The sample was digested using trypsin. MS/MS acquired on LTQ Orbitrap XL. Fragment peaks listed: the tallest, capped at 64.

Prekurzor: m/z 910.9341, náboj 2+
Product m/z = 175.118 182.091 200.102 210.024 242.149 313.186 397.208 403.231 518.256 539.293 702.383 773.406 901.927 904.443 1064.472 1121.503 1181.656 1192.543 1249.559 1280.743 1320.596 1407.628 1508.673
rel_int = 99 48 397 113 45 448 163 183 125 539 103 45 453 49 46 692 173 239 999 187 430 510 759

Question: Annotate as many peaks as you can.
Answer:
- 175.118: y1
- 403.231: y3
- 518.256: y4
- 702.383: y6
- 773.406: y7
- 904.443: y8
- 1064.472: y9
- 1121.503: y10
- 1192.543: y11
- 1249.559: y12
- 1320.596: y13
- 1407.628: y14
- 1508.673: y15
- 200.102: b2
- 313.186: b3
- 182.091: b2-H2O
- 397.208: b4-NH3
- 901.927: precursor-H2O++

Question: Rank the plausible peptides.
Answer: QAITSAGAGC[Carbamidomethyl]MAALDVER (very high)

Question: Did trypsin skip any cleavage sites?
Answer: Zero missed sites.

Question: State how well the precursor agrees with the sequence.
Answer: Calculation gives m/z 910.9351, hence an error of -1.1 ppm.

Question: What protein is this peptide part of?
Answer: Thioredoxin reductase (trxB, Q88PR2), residues 293 to 310.

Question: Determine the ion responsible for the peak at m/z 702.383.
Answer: The peak at m/z 702.383 is y6: the last 6 residues (ALDVER), charge 1+.